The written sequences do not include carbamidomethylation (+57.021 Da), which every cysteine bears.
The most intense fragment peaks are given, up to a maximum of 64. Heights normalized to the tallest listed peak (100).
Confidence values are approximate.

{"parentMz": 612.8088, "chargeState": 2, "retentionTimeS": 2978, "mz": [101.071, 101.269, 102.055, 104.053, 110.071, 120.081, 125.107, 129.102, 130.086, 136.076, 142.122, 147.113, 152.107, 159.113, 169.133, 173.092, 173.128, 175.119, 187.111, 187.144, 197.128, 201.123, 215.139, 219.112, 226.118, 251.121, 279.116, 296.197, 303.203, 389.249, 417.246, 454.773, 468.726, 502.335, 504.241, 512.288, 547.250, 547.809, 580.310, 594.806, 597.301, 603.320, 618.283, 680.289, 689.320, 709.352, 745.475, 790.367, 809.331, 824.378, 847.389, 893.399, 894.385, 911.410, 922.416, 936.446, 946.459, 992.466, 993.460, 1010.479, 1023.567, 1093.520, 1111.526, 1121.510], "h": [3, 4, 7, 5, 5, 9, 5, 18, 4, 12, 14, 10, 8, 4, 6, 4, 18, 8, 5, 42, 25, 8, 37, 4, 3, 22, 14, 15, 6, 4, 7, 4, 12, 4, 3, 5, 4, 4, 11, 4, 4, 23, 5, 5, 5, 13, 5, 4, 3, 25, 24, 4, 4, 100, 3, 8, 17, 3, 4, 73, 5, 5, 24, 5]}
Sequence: LTVSDEYNGVK - almost certain, 99%
Modified residues: none; Monoisotopic mass: 1223.6034 Da; Mass error: -0.3 ppm; Bonds covered: 9 of 10; Neutral mass: 1223.603 Da; Order taken from the database: G9-V10
Explained peaks:
102.06	imm. E
129.10	y1-H2O
130.09	y1-NH3
136.08	imm. Y
147.11	y1
173.13	int TV-CO
187.14	a2
197.13	b2-H2O
201.12	int TV
215.14	b2
296.20	b3-H2O
303.20	y3
417.25	y4
580.31	y5
709.35	y6
790.37	b7-H2O
824.38	y7
893.40	y8-H2O
894.39	y8-NH3
911.41	y8
922.42	b8
992.47	y9-H2O
993.46	y9-NH3
1010.48	y9
1093.52	y10-H2O
1111.53	y10
Likely interfering peptide: MFVGTAAQEDR/2 at m/z 612.79, with y1 175.12, b2 279.12, y4 547.25, y5 618.28, y6 689.32, y8 847.39, y9 946.46

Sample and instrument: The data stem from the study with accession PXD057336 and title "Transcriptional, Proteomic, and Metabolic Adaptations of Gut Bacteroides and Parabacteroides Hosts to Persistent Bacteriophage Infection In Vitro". The peptides come from proteins digested with trypsin. The fragmentation method was HCD, and the measurements were made on Orbitrap Exploris 480.